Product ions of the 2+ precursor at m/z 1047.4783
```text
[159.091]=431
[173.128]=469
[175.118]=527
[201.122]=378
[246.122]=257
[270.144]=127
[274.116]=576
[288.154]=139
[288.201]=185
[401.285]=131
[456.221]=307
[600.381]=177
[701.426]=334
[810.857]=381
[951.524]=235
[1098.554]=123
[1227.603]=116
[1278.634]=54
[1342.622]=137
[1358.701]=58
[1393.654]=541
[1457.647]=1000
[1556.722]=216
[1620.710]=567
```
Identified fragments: 175.118 [y(1) +R] | 288.201 [y(2) +I] | 401.285 [y(3) +L] | 600.381 [y(5) +AQ] | 701.426 [y(6) +T] | 951.524 [y(8) +SY] | 1098.554 [y(9) +M(+15.99)] | 1227.603 [y(10) +E] | 1342.622 [y(11) +N(+0.98)] | 1457.647 [y(12) +D] | 1620.710 [y(13) +Y] | 810.857 [y(13)++] | 201.122 [b(2) +TV] | 288.154 [b(3) +S] | 1393.654 [y(12)-CH4SO] | 1556.722 [y(13)-CH4SO] | 270.144 [b(3)-H2O] | 456.221 [b(4)-H2O] | 173.128 [a(2)] | 246.122 [internal SW-CO] | 274.116 [internal SW] | 159.091 [Imm-W]
Peptide candidates:
1) TVSWYDN(+0.98)EM(+15.99)SYTAQLIR	99%
Share of listed intensity explained: 99%
Backbone bonds with an ion: 13 of 16
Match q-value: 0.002
Observed mass: 2092.942 Da
Order taken from the database: T1-V2, S10-Y11, A13-Q14

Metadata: Proteolysis was carried out with trypsin. These spectra were measured on Q Exactive.